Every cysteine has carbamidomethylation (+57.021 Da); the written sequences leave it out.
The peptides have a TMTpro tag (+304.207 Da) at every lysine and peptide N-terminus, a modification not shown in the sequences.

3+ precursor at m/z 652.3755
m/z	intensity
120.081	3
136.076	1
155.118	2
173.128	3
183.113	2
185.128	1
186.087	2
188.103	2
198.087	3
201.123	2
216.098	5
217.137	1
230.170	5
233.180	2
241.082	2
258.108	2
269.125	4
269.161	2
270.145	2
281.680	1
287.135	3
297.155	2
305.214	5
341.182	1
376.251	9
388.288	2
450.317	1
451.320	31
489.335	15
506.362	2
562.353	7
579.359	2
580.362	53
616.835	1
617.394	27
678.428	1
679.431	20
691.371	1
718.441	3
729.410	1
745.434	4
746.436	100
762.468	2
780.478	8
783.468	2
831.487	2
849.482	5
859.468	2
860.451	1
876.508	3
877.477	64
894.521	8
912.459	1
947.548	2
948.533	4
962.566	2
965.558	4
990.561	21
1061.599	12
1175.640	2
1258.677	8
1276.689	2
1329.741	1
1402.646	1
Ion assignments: y1 (451.32); y2 (580.36); y3 (679.43); y4 (780.48); y5 (894.52); y6 (965.56); b1 (376.25); b2 (489.34); b3 (617.39); b4 (746.44); b5 (877.48); b6 (990.56); b7 (1061.60); b8 (1175.64); b9 (1276.69); y2-H2O (562.35); y2-H2O++ (281.68); y4-H2O (762.47); y5-H2O (876.51); y6-H2O (947.55); y6-NH3 (948.53); b4-NH3 (729.41); b5-H2O (859.47); b5-NH3 (860.45); b9-H2O (1258.68); a4 (718.44); a5 (849.48); a6 (962.57); internal-TV-CO (173.13); internal-TV-H2O (183.11); internal-LA (185.13); internal-AN (186.09); internal-NT-CO (188.10); internal-NT-H2O (198.09); internal-TV (201.12); internal-NT (216.10); internal-QE (258.11); internal-ANT-H2O (269.13); internal-ANT (287.14); whole tag (305.21)
Rank 1: ALQEMLANTVEK
P(correct): 0.99
Calculated mass: 1954.1054 Da; Precursor mass error: -0.4 ppm

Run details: The sample is from Rattus norvegicus. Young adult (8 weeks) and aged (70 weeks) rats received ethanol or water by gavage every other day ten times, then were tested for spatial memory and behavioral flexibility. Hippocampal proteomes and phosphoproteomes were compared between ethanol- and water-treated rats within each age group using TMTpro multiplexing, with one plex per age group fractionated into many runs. Conditions of this sample: material: hippocampus; time: young adult (8 weeks old at start); tmt mix: ethanol gavage and water gavage rats; fraction: 9. Enzyme: trypsin. Acquired on Q Exactive HF.